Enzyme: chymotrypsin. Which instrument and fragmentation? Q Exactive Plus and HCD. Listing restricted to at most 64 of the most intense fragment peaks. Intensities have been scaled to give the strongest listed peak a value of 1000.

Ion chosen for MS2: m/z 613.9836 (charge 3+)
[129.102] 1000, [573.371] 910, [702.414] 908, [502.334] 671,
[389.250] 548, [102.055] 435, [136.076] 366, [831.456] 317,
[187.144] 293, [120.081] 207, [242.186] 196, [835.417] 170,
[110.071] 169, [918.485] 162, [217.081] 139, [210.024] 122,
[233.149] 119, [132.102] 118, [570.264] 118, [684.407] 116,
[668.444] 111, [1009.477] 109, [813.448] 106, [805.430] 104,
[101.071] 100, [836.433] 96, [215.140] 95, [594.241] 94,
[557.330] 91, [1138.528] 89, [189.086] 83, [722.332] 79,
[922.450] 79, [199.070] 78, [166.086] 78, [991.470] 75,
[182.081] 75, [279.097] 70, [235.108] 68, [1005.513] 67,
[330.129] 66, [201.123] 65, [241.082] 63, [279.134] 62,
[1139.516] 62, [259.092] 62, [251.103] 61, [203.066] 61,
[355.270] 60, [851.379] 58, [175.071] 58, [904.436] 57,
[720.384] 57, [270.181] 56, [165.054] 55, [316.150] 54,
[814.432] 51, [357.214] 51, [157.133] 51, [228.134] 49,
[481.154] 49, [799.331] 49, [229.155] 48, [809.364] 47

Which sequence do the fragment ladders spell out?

With a charge of 3+, the precursor at m/z 613.9836 amounts to 1838.929 Da as a neutral molecule.

y series, read from the C-terminus, beginning at water plus a proton (19.018):
y1 132.102: +113.084 = L/I
y2 233.149: +101.047 = T
y3 389.250: +156.101 = R
y4 502.334: +113.084 = L/I
y5 573.371: +71.037 = A
y6 702.414: +129.043 = E
y7 831.456: +129.042 = E
y8 918.485: +87.029 = S
y9 1005.513: +87.028 = S
The whole peptide (MH+) lies 834.42 above the last y ion, matching an unassigned stretch

b series, N-terminal end first, starting from the mass of a proton (1.007):
b2 242.186: +241.179 = a gap that may be K + L/I (this step gives no order)
b3 355.270: +113.084 = L/I
b5 557.330: +202.060 = a gap that may be A + M, or D + S (this step gives no order)
b7 835.417: +278.087 = a gap that may be D + Y, or M + M(+15.99) (this step gives no order)
b8 922.450: +87.033 = S
b9 1009.477: +87.027 = S
b10 1138.528: +129.051 = E

These singly charged ions give only part of the sequence: [241.179 Da]L[202.060 Da][278.087 Da]SSEEALRTL. Mass does not tell L from I, so L stands for either.

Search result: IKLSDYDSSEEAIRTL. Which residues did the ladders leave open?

241.179 = IK (calculated 241.179)
202.060 = SD (calculated 202.059)
278.087 = YD (calculated 278.090)
Total: 1838.926 Da calculated, 1838.929 Da from the precursor.

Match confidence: 98%
Assignments: 102.055 (immonium E); 132.102 (y1+); 136.076 (immonium Y); 175.071 (internal SS); 189.086 (internal SE-CO); 199.070 (internal SE-H2O); 201.123 (internal LS); 203.066 (internal SD); 215.140 (y2-H2O+); 217.081 (internal SE); 233.149 (y2+); 241.082 (internal EE-H2O); 242.186 (b2+); 251.103 (internal DY-CO); 259.092 (internal EE); 279.097 (internal DY); 316.150 (internal LSD); 330.129 (internal EEA); 355.270 (b3+); 389.250 (y3+); 481.154 (internal SDYD); 502.334 (y4+); 557.330 (b5+); 573.371 (y5+); 684.407 (y6-H2O+); 702.414 (y6+); 813.448 (y7-H2O+); 814.432 (y7-NH3+); 831.456 (y7+); 835.417 (b7+); 904.436 (b8-H2O+); 918.485 (y8+); 922.450 (b8+); 991.470 (b9-H2O+); 1005.513 (y9+); 1009.477 (b9+); 1138.528 (b10+)